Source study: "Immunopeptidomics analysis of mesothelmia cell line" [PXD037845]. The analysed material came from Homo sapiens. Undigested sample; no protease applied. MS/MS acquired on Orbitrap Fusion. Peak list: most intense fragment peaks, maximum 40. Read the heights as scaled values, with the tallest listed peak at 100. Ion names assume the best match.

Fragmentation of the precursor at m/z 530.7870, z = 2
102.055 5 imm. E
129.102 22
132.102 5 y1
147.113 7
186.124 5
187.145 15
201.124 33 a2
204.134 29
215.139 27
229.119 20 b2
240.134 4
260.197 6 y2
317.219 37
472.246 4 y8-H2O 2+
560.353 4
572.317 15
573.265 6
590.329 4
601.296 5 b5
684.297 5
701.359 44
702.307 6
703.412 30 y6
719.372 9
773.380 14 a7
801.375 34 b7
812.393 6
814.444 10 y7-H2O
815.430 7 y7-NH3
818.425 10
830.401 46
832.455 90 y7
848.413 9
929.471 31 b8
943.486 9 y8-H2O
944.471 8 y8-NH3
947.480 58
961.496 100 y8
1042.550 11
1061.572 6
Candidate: VEESRAEKI
ID confidence: 99%
Molecular formula: C44H77N13O17; Precursor error: +3.2 ppm; Share of listed intensity explained: 52%; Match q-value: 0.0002; Protein: Caveolae-associated protein 2 (CAVIN2, O95810); Location: 223-231; Organism: Homo sapiens; Order not fixed by the main ion series: S4-R5, A6-E7